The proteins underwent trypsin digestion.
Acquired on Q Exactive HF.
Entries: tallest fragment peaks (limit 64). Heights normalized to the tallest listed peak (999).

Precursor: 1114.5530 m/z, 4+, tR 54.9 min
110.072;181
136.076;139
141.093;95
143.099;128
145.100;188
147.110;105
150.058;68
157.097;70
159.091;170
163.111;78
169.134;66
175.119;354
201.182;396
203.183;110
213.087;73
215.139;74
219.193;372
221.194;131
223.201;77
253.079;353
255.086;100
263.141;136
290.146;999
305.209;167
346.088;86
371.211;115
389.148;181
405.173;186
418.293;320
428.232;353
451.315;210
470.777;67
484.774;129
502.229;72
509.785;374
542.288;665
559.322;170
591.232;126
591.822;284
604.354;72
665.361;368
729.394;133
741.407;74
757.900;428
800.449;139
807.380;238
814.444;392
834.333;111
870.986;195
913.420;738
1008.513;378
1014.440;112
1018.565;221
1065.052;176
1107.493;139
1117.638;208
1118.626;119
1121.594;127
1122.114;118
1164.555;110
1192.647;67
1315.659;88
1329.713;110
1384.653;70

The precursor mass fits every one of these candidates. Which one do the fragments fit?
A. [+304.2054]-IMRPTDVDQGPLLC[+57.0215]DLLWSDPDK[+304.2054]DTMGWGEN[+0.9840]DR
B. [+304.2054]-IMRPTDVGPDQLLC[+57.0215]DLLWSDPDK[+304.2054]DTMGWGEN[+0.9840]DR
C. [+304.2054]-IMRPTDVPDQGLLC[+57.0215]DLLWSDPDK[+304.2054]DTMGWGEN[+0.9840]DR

[+304.2054]-IMRPTDVPDQGLLC[+57.0215]DLLWSDPDK[+304.2054]DTMGWGEN[+0.9840]DR, labeled C. b and y ions matched in the spectrum: 21 for A, 21 for B and 24 for C.

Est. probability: 90%
Peak annotations:
290.146  y2
913.420  y13^2
757.900  b11^2
814.444  b12^2
1008.513  b15^2
509.785  b6^2
665.361  b9^2
175.119  y1
418.293  b1
807.380  y11^2
1018.565  b6
1117.638  b7
870.986  b13^2
405.173  y3
389.148  LC[+57.0215]D internal
1065.052  b16^2
559.322  b7^2
159.091  Imm-W
1107.493  y16^2
729.394  b10^2
1121.594  b17^2
591.232  y5
1014.440  y15^2
834.333  y7
1329.713  b9
1315.659  b20^2
213.087  PD internal
502.229  LLC[+57.0215]D internal